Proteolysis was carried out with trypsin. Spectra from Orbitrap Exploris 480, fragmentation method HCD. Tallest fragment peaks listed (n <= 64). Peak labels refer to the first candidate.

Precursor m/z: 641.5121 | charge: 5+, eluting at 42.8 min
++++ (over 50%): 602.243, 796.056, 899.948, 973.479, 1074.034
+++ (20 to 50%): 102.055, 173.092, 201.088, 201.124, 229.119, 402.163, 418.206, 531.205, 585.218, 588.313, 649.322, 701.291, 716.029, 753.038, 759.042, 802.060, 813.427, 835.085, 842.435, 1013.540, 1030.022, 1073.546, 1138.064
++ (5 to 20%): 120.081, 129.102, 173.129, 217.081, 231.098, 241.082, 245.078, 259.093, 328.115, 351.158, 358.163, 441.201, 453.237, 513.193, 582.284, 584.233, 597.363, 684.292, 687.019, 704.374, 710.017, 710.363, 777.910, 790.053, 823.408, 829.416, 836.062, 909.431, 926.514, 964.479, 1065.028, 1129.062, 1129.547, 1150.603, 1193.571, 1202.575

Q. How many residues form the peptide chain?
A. 27 residues long.

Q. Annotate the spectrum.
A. 102.055 (Imm-E), 120.081 (Imm-F), 129.102 (y1-H2O), 173.092 (a2), 173.129 (int. SL-CO), 201.088 (b2), 201.124 (int. SL), 217.081 (int. DT), 229.119 (int. VE), 231.098 (int. EE-CO), 241.082 (int. EE-H2O), 245.078 (int. ED), 259.093 (int. EE), 358.163 (int. VEE), 402.163 (int. DTNA), 513.193 (b5-H2O), 531.205 (b5), 584.233 (b6-H2O), 585.218 (b6-NH3), 602.243 (b6), 649.322 (y15+++), 684.292 (b7-NH3), 687.019 (y16+++), 704.374 (y11++), 716.029 (y17+++), 759.042 (y18+++), 777.910 (y12++), 802.060 (y19+++), 813.427 (y6), 835.085 (y20+++), 842.435 (y13++), 899.948 (y14++), 926.514 (y7), 964.479 (y15-H2O++), 973.479 (y15++), 1013.540 (y8), 1030.022 (y16++), 1065.028 (y17-NH3++), 1073.546 (y17++), 1129.062 (y18-H2O++), 1129.547 (y18-NH3++), 1138.064 (y18++), 1150.603 (y9), 1193.571 (y19-H2O++), 1202.575 (y19++)

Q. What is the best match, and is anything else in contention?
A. AEDTNAVVEESLFDEFKEHSISEFFRK (99%)

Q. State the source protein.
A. Type 2 DNA topoisomerase 6 subunit B (top6B, Q6LYK2, Methanococcus maripaludis), residues 2 to 28.

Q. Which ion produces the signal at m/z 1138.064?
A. m/z 1138.064 is due to y18++, that is, the last 18 residues (ESLFDEFKEHSISEFFRK), charge 2+.

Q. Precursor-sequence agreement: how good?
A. m/z (calc) = 641.5092; error = +4.6 ppm.